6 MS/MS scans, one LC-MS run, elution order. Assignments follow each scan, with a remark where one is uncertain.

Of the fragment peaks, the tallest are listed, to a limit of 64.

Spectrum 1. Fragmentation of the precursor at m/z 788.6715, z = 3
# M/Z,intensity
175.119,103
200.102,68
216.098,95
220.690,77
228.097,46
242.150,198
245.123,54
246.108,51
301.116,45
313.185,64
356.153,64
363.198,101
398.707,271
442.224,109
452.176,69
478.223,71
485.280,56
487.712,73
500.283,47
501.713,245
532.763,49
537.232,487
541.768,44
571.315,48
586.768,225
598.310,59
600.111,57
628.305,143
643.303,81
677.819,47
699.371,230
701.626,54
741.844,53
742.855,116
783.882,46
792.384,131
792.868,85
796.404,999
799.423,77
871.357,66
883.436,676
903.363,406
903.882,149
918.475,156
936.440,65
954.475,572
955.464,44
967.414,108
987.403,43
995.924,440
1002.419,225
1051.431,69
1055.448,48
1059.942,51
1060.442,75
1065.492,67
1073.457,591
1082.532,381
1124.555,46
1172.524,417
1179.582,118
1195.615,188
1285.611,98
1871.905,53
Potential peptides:
1. TGSQGQC[Cysteinyl]TQVRVEFMDDTSR (prob. 40%)
2. something else (prob. 60%)
Neutral mass: 2362.993 Da
Assignments: y16 2+ = 995.924 | y13 2+ = 792.384 | y15 2+ = 967.414 | y1 = 175.119 | y3 = 363.198 | y17 2+ iso1 = 1060.442 | y4 = 478.223 | y17-NH3 2+ = 1051.431 | y7 = 871.357 | b4-H2O = 356.153 | y2-NH3 = 245.123 | y12 2+ = 741.844 | y17 2+ = 1059.942 | b3 = 246.108 | y11 2+ = 677.819 | b3-H2O = 228.097 | y16-NH3 2+ = 987.403

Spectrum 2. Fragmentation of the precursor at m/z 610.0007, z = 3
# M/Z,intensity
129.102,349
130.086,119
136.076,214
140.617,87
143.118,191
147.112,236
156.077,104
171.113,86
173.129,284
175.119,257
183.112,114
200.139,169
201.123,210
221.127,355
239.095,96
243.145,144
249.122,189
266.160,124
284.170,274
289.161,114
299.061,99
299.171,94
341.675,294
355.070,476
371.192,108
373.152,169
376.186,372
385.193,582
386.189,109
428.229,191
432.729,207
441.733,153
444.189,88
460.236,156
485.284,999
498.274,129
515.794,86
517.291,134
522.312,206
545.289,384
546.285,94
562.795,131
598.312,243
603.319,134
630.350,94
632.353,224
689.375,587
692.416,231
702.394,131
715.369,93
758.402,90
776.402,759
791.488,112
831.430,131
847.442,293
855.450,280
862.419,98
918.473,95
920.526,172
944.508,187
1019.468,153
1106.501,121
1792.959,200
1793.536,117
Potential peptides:
1. RASMVHSLIEAYALHK picked at isotope +2 (prob. 99%)
Mods: none | Chemical formula: C81H132N24O22S | Cleavages seen: 10 of 15 | Neutral mass: 1826.980 Da (M+2 peak) | Residues whose order the peaks leave open: R1-V5, Y12-A13
Assignments: b7 2+ = 385.193 | b5 = 545.289 | b7-H2O 2+ = 376.186 | y1-H2O = 129.102 | b6 2+ = 341.675 | y2 = 284.170 | b11 2+ = 598.312 | y1 = 147.112 | y11-H2O 2+ = 632.353 | imm Y = 136.076 | b8-H2O 2+ = 432.729 | y8 = 944.508 | b8 2+ = 441.733 | a5 = 517.291 | precursor-H2O 3+ = 603.319 | y6 = 702.394 | y7 = 831.430 | b10 2+ = 562.795 | b9 2+ = 498.274 | y2-H2O = 266.160 | y1-NH3 = 130.086 | b13 2+ = 715.369

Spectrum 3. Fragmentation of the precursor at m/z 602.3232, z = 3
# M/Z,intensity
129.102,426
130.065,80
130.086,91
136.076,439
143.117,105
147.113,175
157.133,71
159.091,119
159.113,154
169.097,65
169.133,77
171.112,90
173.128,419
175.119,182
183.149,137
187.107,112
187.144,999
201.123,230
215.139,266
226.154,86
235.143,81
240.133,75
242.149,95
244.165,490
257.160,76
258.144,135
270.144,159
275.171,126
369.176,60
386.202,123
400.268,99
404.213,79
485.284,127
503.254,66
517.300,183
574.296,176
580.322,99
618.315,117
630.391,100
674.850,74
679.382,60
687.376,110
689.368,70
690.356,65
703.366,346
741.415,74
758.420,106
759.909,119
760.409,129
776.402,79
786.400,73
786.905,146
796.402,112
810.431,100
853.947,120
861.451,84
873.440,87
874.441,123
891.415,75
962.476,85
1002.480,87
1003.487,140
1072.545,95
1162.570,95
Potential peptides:
1. TLQEKELTCQILEQK picked at isotope +1 (prob. 99%)
Mods: none | Chemical formula: C77H134N20O27S | Cleavages seen: 6 of 14 | Neutral mass: 1803.948 Da (M+1 peak) | Residues whose order the peaks leave open: T1-L2, Q3-T8, C9-I11
Assignments: a2 = 187.144 | y1-H2O = 129.102 | b2 = 215.139 | y4 = 517.300 | y1 = 147.113 | y13-NH3 2+ = 786.905 | y2-NH3 = 258.144 | y2 = 275.171 | y3-H2O = 386.202 | y1-NH3 = 130.086 | y7 = 861.451 | y3 = 404.213 | y2-H2O = 257.160 | y6-NH3 = 741.415 | y13-H2O 2+ = 786.400

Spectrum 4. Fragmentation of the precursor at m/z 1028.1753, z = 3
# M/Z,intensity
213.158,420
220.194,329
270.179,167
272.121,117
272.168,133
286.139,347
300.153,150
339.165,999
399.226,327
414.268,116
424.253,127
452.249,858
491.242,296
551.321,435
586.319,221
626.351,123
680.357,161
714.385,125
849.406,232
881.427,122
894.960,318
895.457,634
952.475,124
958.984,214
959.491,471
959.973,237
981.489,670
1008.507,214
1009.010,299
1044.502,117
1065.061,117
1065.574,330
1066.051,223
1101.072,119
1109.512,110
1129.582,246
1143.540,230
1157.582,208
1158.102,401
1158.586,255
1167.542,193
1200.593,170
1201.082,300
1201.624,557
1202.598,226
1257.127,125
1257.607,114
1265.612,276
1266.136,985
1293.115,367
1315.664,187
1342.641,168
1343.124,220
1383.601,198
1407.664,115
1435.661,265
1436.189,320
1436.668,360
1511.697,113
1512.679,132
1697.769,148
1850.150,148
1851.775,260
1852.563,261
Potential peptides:
1. LVGEVGELAELFQWKTDGEPGPQGWSPR (prob. 90%)
Mods: none | Chemical formula: C140H208N36O43 | Error: -5.0 ppm | Cleavages seen: 11 of 27 | Neutral mass: 3081.504 Da | Residues whose order the peaks leave open: L1-V2, G6-L8, A9-Q13, T16-D17, G18-E19, P20-S26, P27-R28
Assignments: y9 = 981.489 | b2 = 213.158 | y23 2+ = 1293.115 | VGE internal = 286.139 | b4 = 399.226 | y9 2+ = 491.242 | y26 2+ = 1435.661 | y15 2+ = 849.406 | y20 2+ = 1143.540 | y13 = 1383.601 | y11 = 1167.542 | y24 2+ = 1342.641 | b3 = 270.179 | GEL internal = 300.153 | y15 = 1697.769 | y2 = 272.168 | y14 = 1511.697

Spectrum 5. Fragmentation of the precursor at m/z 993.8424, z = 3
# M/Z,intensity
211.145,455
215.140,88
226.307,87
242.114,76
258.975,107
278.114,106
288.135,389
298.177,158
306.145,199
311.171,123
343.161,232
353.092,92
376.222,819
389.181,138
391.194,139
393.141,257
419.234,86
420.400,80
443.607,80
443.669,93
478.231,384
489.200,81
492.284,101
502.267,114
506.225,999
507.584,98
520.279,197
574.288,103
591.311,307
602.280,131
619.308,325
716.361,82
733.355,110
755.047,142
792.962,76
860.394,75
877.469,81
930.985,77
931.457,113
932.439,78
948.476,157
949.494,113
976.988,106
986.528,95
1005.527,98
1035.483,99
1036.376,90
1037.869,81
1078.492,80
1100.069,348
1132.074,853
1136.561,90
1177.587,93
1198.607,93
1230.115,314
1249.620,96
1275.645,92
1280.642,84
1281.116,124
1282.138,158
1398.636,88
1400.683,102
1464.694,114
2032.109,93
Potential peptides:
1. ASFITPVPGGVGPMTVAM[Oxidation]LMQSTVESAKR picked at isotope +1 (prob. 65%)
2. ASFITPVPGGVGPM[Oxidation]TVAMLMQSTVESAKR picked at isotope +1 (prob. 20%)
3. ASFITPVPGGVGPMTVAMLM[Oxidation]QSTVESAKR picked at isotope +1 (prob. 5%)
Neutral mass: 2978.505 Da (M+1 peak)
Assignments (first sequence): y22 2+ = 1132.074 | b3-H2O = 288.135 | y22-CH4SO 2+ = 1100.069 | y24 2+ = 1230.115 | b3 = 306.145 | b5 = 520.279 | TPV internal = 298.177 | y17 2+ = 948.476 | VPGG internal = 311.171 | b5-H2O = 502.267 | y18 2+ = 976.988 | a5 = 492.284 | y9 = 1005.527 | y10 = 1136.561 | b4 = 419.234 | y25 2+ = 1280.642 | y8 = 877.469

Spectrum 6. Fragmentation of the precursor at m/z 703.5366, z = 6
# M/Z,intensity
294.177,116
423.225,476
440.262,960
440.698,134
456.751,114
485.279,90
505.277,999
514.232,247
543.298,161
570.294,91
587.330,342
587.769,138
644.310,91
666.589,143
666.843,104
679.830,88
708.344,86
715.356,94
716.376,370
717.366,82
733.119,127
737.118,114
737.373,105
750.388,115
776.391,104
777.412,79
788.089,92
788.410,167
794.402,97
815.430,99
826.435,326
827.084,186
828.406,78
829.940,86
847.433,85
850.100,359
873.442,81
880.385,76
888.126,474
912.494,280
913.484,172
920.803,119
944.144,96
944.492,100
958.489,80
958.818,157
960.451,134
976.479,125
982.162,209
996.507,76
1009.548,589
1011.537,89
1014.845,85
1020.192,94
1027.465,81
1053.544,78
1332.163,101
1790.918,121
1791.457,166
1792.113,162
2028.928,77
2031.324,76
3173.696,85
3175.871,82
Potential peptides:
1. DHRDNLEFFLAGIGRLHLSGIDANPNALFPPVEFPAPR picked at isotope +3 (prob. 95%)
Mods: none | Chemical formula: C193H290N54O53 | Cleavages seen: 21 of 37 | Neutral mass: 4215.176 Da (M+3 peak) | Residues whose order the peaks leave open: D1-E7, I13-H17, L18-S19, P25-N26, L28-F29, P35-R38
Assignments: y9 2+ = 505.277 | y4 = 440.262 | y9 = 1009.548 | PPVE internal = 423.225 | b24 3+ = 888.126 | y6 = 716.376 | b23 3+ = 850.100 | y5 = 587.330 | b22 3+ = 826.435 | y8 = 912.494 | b8 2+ = 514.232 | b27 3+ = 982.162 | b26 3+ iso1 = 958.818 | b9 2+ = 587.769 | b7 2+ = 440.698 | b20 3+ = 750.388 | y8 2+ = 456.751 | y7 = 815.430 | b21 3+ = 788.089 | b10 2+ = 644.310 | y5-NH3 = 570.294 | y19 2+ = 1011.537 | b11 2+ = 679.830 | b12 2+ = 708.344 | b8 = 1027.465 | b26 3+ = 958.489 | b17 2+ = 996.507 | b7 = 880.385

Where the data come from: Sample from Homo sapiens. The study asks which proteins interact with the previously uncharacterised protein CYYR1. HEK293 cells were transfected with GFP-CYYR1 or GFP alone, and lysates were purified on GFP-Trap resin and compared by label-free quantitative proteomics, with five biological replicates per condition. Conditions of this sample: strain: HEK293; material: cell lysate; extract: GFP-Trap affinity pull-down. Protease used: trypsin. Instrument = Q Exactive HF-X; fragmentation = HCD.